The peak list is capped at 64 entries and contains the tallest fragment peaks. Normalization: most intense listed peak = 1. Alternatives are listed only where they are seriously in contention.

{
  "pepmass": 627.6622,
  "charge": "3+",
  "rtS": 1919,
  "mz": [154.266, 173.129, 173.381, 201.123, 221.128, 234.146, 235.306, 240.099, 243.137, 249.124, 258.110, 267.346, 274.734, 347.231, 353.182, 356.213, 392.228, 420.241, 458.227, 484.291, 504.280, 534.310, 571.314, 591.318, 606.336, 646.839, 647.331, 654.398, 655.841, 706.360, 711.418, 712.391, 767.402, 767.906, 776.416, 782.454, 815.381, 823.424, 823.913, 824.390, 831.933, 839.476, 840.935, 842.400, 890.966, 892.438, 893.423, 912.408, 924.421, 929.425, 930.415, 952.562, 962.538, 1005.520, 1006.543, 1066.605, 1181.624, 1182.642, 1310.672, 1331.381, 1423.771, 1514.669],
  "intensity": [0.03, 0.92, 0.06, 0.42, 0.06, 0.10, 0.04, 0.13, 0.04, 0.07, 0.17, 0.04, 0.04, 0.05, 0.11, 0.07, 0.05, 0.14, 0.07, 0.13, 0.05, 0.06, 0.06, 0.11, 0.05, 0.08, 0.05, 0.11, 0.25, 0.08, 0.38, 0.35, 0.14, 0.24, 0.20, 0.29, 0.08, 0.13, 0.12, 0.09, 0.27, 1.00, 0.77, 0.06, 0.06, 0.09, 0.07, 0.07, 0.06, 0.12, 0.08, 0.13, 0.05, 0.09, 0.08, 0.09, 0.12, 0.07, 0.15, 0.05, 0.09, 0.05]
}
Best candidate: TVEQLEDNLGAGGLHLSK (0.99)
Modifications: none
Chemical formula: C80H133N23O29
Precursor mass error: +0.4 ppm
Matched intensity: 79%
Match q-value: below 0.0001
From protein: L-glyceraldehyde 3-phosphate reductase (gpr4, A0A0D8FRD9)
Residues: 293-310
Measured neutral mass: 1879.965 Da
Order not shown by the fragments: T1-V2, G13-L14, S17-K18
Peak annotations: {"173.129": "a_2", "201.123": "b_2", "234.146": "y_2", "240.099": "EQ-H2O internal", "243.137": "LE internal", "258.110": "EQ internal", "347.231": "y_3", "356.213": "y_7^2", "420.241": "y_9^2", "458.227": "b_4", "484.291": "y_4", "571.314": "b_5", "591.318": "y_12^2", "646.839": "y_13-H2O^2", "647.331": "y_13-NH3^2", "654.398": "y_6", "655.841": "y_13^2", "711.418": "y_7", "712.391": "y_14^2", "767.402": "y_15-H2O^2", "767.906": "y_15-NH3^2", "776.416": "y_15^2", "782.454": "y_8", "815.381": "b_7", "831.933": "y_16-H2O^2", "839.476": "y_9", "840.935": "y_16^2", "912.408": "b_8-NH3", "929.425": "b_8", "952.562": "y_10", "1066.605": "y_11", "1181.624": "y_12", "1310.672": "y_13", "1423.771": "y_14"}

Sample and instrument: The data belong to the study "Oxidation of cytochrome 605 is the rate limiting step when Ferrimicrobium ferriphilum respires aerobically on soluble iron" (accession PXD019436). In terms of species, the sample is from Ferrimicrobium acidiphilum DSM 19497. Sample details: strain: DSM 19497; material: cells. The protease here was trypsin. Fragmentation was carried out by HCD, with Orbitrap Fusion as the instrument.